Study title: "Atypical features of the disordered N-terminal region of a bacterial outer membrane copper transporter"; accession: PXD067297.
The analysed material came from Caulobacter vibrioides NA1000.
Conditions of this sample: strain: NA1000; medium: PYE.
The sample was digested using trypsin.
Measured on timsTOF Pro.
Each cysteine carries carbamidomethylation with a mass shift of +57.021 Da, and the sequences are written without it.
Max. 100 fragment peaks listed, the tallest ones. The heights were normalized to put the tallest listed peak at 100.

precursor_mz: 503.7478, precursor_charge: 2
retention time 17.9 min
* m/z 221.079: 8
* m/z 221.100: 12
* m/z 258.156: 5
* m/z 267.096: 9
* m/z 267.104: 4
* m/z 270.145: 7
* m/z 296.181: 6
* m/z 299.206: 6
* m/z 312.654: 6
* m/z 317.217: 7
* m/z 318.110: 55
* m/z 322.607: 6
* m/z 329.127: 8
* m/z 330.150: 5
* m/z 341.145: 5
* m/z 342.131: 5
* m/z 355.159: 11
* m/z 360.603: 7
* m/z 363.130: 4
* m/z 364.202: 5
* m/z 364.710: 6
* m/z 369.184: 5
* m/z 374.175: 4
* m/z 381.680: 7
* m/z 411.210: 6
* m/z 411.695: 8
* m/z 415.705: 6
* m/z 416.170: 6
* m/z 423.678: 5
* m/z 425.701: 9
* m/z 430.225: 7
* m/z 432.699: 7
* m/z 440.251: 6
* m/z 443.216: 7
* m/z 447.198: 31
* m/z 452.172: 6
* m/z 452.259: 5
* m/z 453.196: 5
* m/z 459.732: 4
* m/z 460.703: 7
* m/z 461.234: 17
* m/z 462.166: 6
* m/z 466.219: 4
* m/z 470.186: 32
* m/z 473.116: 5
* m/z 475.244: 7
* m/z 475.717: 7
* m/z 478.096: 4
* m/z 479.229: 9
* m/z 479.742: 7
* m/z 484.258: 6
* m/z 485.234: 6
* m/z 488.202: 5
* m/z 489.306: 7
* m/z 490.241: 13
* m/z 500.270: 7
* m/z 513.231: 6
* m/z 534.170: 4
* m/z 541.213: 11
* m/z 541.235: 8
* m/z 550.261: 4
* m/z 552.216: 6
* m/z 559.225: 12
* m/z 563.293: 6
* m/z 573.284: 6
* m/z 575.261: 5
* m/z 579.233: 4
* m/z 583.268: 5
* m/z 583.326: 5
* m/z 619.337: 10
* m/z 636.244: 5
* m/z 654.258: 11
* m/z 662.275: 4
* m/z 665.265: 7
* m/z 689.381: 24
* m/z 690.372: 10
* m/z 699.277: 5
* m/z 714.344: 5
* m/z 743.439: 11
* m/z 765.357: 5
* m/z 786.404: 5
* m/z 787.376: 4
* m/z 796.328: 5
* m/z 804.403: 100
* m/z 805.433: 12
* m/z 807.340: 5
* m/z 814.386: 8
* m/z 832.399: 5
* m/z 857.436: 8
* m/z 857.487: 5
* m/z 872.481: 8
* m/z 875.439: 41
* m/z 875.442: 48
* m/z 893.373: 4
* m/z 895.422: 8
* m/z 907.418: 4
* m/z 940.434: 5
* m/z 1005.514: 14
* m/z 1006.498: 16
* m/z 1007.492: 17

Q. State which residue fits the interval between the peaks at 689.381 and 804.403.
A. Gap of 115.022 observed, consistent with residue mass 115.027 for aspartate (D).

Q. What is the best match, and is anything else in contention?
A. MADAETAIGK (near certain)

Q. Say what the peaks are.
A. 317.217 -> y3 +IGK; 489.306 -> y5 +TA; 689.381 -> y7 +AE; 804.403 -> y8 +D; 875.442 -> y9 +A; 318.110 -> b3 +MAD; 299.206 -> y3-H2O; 787.376 -> y8-NH3; 857.436 -> y9-H2O